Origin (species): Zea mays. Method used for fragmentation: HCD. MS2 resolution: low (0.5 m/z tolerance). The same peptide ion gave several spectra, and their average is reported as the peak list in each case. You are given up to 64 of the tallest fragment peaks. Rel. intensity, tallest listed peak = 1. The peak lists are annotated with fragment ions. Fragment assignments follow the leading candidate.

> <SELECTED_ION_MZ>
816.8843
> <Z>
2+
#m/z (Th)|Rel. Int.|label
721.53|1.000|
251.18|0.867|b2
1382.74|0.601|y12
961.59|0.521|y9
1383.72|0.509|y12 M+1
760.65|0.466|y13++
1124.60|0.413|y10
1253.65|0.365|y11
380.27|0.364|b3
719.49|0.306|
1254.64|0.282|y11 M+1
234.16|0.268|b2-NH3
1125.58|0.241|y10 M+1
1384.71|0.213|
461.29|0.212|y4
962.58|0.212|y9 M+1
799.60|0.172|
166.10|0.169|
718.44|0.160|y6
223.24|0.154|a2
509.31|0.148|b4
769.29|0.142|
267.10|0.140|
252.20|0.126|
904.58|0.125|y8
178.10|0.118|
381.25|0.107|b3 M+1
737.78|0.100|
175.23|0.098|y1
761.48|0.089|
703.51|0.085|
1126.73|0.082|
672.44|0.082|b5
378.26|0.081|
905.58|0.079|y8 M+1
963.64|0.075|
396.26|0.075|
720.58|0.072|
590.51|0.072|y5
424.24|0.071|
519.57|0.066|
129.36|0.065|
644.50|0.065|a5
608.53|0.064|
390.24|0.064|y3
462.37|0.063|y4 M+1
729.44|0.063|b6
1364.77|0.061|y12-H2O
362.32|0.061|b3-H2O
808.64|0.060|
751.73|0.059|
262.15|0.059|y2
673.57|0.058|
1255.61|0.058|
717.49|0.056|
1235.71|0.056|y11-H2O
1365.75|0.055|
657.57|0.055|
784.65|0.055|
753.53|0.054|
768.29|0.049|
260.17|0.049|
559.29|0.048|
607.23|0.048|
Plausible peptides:
#1 LHEEYGSVQEAQSR [confident]
Mods: none
Chemical formula: C68H105N21O26
Monoisotopic mass: 1631.7540 Da
Share of listed intensity explained: 63%
Bonds covered: 12 of 13
Order taken from the database: S7-V8